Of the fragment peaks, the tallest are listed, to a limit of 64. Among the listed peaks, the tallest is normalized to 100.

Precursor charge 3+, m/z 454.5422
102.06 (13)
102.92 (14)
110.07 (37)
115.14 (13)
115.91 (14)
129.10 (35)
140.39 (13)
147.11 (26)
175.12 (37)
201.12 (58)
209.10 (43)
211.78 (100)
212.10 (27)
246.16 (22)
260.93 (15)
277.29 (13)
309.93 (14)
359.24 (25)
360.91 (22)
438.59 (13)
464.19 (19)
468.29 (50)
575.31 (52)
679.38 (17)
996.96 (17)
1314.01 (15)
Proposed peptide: HAGESM(ox)SASEIAR
Certainty: 0.90
Modifications: oxidation on M6; Elemental formula: C53H88N18O22S; Theoretical neutral mass: 1360.6041 Da; Explained intensity: 34%; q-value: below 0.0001; Protein's organism: Bacillus subtilis; Residues whose order the peaks leave open: H1-A2, G3-A8, S9-E10
Identified fragments:
Imm-E 102.06
Imm-H 110.07
y1 175.12
b2 209.10
y2 246.16
y3 359.24
b5-H2O 464.19
y5 575.31

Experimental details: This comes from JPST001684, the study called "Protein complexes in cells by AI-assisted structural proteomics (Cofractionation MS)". The sample material stems from Bacillus subtilis subsp. subtilis str. 168. Conditions of this sample: strain: 168. Digestion: trypsin. Spectrometer: Q Exactive.